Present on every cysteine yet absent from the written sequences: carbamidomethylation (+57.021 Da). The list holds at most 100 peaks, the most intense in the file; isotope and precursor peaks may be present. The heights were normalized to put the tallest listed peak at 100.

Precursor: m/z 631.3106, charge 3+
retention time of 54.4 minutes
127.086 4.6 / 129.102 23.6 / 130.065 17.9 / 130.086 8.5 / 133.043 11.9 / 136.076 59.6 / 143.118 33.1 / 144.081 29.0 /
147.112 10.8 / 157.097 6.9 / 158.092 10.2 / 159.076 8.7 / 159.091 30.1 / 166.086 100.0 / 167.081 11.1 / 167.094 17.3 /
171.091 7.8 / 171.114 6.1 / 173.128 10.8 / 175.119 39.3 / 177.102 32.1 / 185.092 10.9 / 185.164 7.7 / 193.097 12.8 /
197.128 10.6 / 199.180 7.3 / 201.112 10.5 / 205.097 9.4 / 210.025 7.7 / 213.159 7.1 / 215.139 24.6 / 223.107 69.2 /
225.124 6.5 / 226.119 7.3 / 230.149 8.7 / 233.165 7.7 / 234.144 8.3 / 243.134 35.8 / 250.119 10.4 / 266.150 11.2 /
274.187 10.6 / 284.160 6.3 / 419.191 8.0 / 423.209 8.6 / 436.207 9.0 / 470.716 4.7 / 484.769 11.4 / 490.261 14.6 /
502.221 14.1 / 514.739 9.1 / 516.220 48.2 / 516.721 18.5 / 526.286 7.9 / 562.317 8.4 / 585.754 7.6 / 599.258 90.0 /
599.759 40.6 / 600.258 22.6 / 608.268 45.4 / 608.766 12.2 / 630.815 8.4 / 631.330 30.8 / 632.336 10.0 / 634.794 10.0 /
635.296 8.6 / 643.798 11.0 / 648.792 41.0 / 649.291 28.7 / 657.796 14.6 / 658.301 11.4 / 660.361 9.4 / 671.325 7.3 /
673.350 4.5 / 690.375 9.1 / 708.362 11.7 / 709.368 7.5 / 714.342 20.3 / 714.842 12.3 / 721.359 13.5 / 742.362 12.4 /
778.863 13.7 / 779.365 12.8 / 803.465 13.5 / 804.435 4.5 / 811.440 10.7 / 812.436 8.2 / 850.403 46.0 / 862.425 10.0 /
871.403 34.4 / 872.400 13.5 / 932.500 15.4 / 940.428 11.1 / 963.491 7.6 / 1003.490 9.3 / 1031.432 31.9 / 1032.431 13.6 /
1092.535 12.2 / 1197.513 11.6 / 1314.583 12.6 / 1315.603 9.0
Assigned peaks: 166.09 = y1 +F, 223.11 = y2 +G, 423.21 = b3 +RHE, 671.33 = b5 +FT, 742.36 = b6 +A, 871.40 = b7 +E, 436.21 = b7(2+), 1031.43 = b8 +C, 516.22 = b8(2+), 608.27 = b10(2+) +PS, 1314.58 = b11 +V, 657.80 = b11(2+), 714.34 = b12(2+) +L, 778.86 = b13(2+) +E, 205.10 = y2-H2O, 1003.49 = y9-H2O, 1197.51 = b10-H2O, 599.26 = b10-H2O(2+), 648.79 = b11-H2O(2+), 266.15 = PSV-H2O internal, 284.16 = PSV internal, 526.29 = PSVLE internal, 133.04 = Imm-C(cam), 516.72 = b8(2+)+i, 599.76 = b10-H2O(2+)+i, 600.26 = b10-H2O(2+)+2i, 608.77 = b10(2+)+i, 649.29 = b11-H2O(2+)+i, 658.30 = b11(2+)+i, 714.84 = b12(2+)+i, 779.37 = b13(2+)+i, 872.40 = b7+i, 1032.43 = b8+i
Candidate: RHEFTAECPSVLELGF
P(correct): 0.99
Other contenders: none in contention
Chemical formula: C84H126N22O26S; Share of listed intensity explained: 47%; Bond coverage: 11 of 15; Source protein: Beta-crystallin A4 (CRYBA4, P53673); Organism: Homo sapiens; Precursor neutral mass: 1890.910 Da; Order taken from the database: R1-E3, F4-T5, P9-S10

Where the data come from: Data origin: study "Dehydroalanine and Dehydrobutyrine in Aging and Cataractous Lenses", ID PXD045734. Origin (species): Homo sapiens. The sample: material: lens fiber cells; extract: urea-insoluble fraction; lens region: outer nucleus. The protein sample was treated with trypsin for digestion. Data were collected with HCD fragmentation on Q Exactive.